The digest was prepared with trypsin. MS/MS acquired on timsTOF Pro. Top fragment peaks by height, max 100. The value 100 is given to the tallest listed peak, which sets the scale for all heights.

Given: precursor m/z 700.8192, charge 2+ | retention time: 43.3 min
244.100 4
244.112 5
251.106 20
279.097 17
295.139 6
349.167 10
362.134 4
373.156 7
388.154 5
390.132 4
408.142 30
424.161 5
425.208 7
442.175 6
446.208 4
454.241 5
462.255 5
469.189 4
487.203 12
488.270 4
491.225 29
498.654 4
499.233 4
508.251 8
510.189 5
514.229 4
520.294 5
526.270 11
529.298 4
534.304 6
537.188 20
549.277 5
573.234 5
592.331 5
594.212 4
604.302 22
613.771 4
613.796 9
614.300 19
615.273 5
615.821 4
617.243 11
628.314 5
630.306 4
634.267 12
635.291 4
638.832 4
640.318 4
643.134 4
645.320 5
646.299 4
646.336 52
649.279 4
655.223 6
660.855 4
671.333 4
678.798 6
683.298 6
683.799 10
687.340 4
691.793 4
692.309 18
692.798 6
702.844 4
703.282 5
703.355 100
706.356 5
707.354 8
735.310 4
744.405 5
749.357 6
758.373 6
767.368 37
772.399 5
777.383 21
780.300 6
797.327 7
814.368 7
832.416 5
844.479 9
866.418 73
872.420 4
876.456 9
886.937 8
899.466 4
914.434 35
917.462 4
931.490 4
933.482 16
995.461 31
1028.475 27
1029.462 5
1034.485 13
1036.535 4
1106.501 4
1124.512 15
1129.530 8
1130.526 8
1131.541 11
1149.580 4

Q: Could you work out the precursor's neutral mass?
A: Applying (m/z − 1.00728) × 2 yields 1399.624 Da.

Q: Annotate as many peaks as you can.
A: y(5) = 491.225, y(6) +L = 604.302, y(7) +Y = 767.368, y(8) +F = 914.434, y(9) +N = 1028.475, y(10) +T = 1129.530, y(11)++ +P = 613.796, b(3) +C(pam)PT = 373.156, b(4) +N = 487.203, b(5) +F = 634.267, b(6) +Y = 797.327, y(7)-H2O = 749.357, b(4)-H2O = 469.189, b(5)-NH3 = 617.243, b(6)-NH3 = 780.300, a(2) = 244.112, p-NH3++ = 692.309, y(10) M+1 = 1130.526

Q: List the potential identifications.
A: C(pam)PTNFYLGSDGR
Confidence in the match: high

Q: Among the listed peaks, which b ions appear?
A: b3, b4, b5 and b6.